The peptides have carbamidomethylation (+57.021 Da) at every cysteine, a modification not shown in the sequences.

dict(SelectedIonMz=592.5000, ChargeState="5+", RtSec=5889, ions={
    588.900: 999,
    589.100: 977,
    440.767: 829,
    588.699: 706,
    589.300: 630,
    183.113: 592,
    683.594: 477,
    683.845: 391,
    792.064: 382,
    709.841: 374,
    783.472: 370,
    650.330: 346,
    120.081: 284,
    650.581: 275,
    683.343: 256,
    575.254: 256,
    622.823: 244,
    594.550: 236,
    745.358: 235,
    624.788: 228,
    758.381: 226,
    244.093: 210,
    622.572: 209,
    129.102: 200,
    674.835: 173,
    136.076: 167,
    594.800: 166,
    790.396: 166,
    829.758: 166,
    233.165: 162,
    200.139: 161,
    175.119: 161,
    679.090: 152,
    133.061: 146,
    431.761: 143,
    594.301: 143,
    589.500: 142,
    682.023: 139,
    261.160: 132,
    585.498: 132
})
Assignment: QVDQLTNDKARVEVERDNLAEDIMR via the M+1 peak, 0.40; alternatively QVDQLTN[Deamidated]DKARVEVERDNLAEDIMR, 0.05; alternatively QVDQLTNDKARVEVERDN[Deamidated]LAEDIMR, 0.05
Observed mass: 2957.464 Da (M+1 peak)
Marked peaks for the first candidate:
| m/z | ion |
|---|---|
| 175.119 | y1 |
| 200.139 | a2 |
| 588.699 | precursor-H2O(5+) |
| 588.900 | precursor-NH3(5+) |
| 589.100 | precursor-NH3(5+) isotope |
| 589.300 | precursor-NH3(5+) 2nd isotope |
| 589.500 | precursor-NH3(5+) 3rd isotope |
| 682.023 | y17(3+) |
| 758.381 | y19(3+) |
| 792.064 | y20(3+) |
| 829.758 | y21(3+) |

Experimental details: The sample under study is from Homo sapiens. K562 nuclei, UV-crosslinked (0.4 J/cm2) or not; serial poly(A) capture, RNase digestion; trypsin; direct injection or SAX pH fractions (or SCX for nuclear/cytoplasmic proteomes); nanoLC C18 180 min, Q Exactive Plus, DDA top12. Conditions of this sample: strain: K562; material: nuclear fraction; extract: total protein; method: nanoLC-MS/MS Q Exactive Plus, data-dependent. Digestion: trypsin. Fragmentation was done with HCD.